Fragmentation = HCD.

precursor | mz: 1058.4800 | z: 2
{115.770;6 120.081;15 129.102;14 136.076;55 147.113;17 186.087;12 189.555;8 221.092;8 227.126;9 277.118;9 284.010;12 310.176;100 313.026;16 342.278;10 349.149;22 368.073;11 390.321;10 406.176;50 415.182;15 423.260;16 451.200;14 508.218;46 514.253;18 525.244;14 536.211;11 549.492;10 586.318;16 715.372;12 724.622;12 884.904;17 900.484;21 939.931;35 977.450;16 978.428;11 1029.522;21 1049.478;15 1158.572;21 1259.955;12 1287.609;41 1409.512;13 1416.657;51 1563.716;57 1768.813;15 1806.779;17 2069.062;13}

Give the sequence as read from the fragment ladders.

The 2+ precursor at m/z 1058.4800 corresponds to a neutral mass of 2114.945 Da.

y series | from C-terminus | start H2O + H+ (19.018):
y1 147.113: +128.095 = K
y2 310.176: +163.063 = Y
y3 423.260: +113.084 = L/I
y4 586.318: +163.058 = Y
y5 715.372: +129.054 = E
y7 900.484: +185.112 = a gap consistent with G + K
y8 1029.522: +129.038 = E
y9 1158.572: +129.050 = E
y10 1287.609: +129.037 = E
y11 1416.657: +129.048 = E
y12 1563.716: +147.059 = F
Last y -> MH+ (whole peptide): 552.24 = a gap (residues unknown)

Stepping through the b ions from the N-terminus, beginning from a proton (1.007):
b2 221.092: +220.085 = a gap consistent with G + Y
b3 349.149: +128.057 = Q
b4 406.176: +57.027 = G
b ion 1806.779: +1400.603 = a gap (residues unknown)
Final b -> MH+ less water: 291.16 = a gap consistent with K + Y

b 406.176 plus y 1563.716 differs from the neutral mass plus two protons by 147.07 = F

Partial sequence: [gap 220.085]QGFFEEEE[gap 185.112]EYLYK. Read L as L or I.

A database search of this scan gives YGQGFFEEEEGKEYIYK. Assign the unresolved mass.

220.085 = YG (calculated 220.085)
185.112 = GK (calculated 185.116)
The peptide's calculated mass is 2114.947 Da.

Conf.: 0.99
Fragment matches: imm F (120.081) | y1-H2O (129.102) | imm Y (136.076) | y1 (147.113) | internal GQ (186.087) | b2 (221.092) | internal FE (277.118) | y2 (310.176) | b3 (349.149) | b4 (406.176) | y3 (423.260) | b5-NH3 (536.211) | y4 (586.318) | y5 (715.372) | y7 (900.484) | y15-NH3(2+) (939.931) | y8 (1029.522) | precursor-H2O(2+) (1049.478) | y9 (1158.572) | y10 (1287.609) | y11 (1416.657) | y12 (1563.716) | b15 (1806.779)